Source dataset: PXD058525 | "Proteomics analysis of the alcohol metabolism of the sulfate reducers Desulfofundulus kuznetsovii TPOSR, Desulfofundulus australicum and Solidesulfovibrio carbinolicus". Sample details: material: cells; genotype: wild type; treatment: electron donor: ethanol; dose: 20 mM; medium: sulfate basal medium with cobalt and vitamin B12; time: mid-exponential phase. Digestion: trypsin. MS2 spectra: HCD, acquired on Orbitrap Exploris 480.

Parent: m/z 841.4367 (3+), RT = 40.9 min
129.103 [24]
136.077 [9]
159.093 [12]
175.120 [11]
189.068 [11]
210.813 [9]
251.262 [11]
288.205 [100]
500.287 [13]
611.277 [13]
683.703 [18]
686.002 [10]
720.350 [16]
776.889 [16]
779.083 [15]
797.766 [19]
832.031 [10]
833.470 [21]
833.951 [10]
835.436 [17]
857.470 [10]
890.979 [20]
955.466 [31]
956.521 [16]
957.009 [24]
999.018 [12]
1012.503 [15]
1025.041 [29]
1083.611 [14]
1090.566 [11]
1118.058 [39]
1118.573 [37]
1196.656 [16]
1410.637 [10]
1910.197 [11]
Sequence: MGVGEHMDIIREALIDEIPDIR
Probability: 0.99
Calculated monoisotopic mass: 2521.2669 Da; Share of listed intensity explained: 47%; Cleavages seen: 9 of 21; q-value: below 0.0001; Measured neutral mass: 2521.288 Da
Peak labels: [(175.120, "y1"), (288.205, "y2"), (500.287, "y4"), (1083.611, "y9"), (956.521, "y16(2+)"), (1025.041, "y17(2+)"), (189.068, "b2"), (720.350, "b13(2+)"), (776.889, "b14(2+)"), (955.466, "b17(2+)"), (1118.058, "b20(2+)"), (835.436, "precursor-18(3+)")]